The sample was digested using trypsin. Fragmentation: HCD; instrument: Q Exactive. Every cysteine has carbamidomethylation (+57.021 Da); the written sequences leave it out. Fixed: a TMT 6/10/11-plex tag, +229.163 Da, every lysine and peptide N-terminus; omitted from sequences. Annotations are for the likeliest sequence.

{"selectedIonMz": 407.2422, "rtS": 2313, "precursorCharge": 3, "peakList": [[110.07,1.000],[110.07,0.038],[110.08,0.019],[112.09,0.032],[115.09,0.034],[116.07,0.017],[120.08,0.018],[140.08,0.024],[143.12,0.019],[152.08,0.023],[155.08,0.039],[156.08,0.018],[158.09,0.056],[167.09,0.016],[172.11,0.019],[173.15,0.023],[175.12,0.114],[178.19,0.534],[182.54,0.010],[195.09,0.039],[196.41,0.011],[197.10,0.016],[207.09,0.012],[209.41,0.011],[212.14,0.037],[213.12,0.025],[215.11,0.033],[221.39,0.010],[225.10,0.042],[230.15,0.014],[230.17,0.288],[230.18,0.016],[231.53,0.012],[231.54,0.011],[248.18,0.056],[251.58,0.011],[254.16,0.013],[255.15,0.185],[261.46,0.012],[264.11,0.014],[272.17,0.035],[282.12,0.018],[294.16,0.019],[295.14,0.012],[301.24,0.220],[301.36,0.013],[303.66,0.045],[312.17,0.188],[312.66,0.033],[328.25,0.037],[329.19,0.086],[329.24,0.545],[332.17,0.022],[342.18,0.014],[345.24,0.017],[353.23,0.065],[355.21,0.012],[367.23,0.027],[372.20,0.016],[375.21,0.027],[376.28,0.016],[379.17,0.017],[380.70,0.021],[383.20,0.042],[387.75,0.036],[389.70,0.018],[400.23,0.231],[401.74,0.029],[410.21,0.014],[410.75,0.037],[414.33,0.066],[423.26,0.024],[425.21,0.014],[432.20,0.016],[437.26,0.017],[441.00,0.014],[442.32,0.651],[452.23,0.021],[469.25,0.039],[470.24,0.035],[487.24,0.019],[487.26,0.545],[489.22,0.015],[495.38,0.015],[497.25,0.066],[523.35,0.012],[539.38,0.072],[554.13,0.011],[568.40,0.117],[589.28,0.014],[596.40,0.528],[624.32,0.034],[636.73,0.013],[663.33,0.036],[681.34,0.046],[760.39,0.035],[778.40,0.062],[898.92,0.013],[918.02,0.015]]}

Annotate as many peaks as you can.
ion	m/z
y1	175.12
y2	272.17
y3	329.19
y4	400.23
y5	487.26
y6	624.32
y6^2+	312.66
y7	681.34
y8	778.40
y8^2+	389.70
b1	329.24
b2	442.32
b3	539.38
b4	596.40
b5^2+	367.23
b6^2+	410.75
y1-17	158.09
y2-18	254.16
y2-17	255.15
y3-17	312.17
y4-17	383.20
y5-18	469.25
y5-17	470.24
y6-18^2+	303.66
y7-18	663.33
y7-18^2+	332.17
y8-18	760.39
y8-18^2+	380.70
b6-18^2+	401.74
b7-18^2+	437.26
a1	301.24
a2	414.33
a4	568.40
PG internal	155.08
GH-28 internal	167.09
GH internal	195.09
HS-28 internal	197.10
HS-18 internal	207.09
HS internal	225.10
GHS-18 internal	264.11
GHS internal	282.12
PGHS internal	379.17
imm(H)	110.07
imm(R-17)	112.09
tag ion	230.17

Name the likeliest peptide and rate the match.
VLPGHSAGPR
Chance of being right: 99%
Also possible: none in contention